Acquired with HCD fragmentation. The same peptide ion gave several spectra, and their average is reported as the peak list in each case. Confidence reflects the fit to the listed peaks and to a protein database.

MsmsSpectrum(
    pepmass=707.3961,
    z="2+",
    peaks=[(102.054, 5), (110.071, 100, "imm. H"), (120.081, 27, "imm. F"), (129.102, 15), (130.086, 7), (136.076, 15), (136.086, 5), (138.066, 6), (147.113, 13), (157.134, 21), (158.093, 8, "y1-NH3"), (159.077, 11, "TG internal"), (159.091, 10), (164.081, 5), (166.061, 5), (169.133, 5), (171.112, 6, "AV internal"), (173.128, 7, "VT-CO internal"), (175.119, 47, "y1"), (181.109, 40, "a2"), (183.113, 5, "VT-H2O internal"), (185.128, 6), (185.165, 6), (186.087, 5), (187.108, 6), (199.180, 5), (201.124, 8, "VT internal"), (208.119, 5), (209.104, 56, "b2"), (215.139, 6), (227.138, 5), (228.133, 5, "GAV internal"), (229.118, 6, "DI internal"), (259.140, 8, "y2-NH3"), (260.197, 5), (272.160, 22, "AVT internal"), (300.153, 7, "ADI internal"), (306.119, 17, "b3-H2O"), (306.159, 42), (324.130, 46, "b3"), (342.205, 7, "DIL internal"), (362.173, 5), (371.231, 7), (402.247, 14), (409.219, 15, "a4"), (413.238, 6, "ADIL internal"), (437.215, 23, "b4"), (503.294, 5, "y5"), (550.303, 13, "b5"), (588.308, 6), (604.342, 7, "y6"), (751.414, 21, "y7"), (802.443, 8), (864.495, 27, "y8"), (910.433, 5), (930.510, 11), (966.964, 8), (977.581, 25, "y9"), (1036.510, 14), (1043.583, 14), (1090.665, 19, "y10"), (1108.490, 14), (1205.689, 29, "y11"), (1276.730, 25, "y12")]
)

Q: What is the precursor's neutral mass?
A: Mass (neutral) 1412.778 Da, computed as (m/z − 1.00728) × 2.

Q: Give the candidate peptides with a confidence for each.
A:
  HADILLFTGAVTR (confident)

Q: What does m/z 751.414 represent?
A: m/z 751.414 corresponds to y7, i.e. the last 7 residues (FTGAVTR), charge 1+.

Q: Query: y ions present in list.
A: y1, y5, y6, y7, y8, y9, y10, y11 and y12.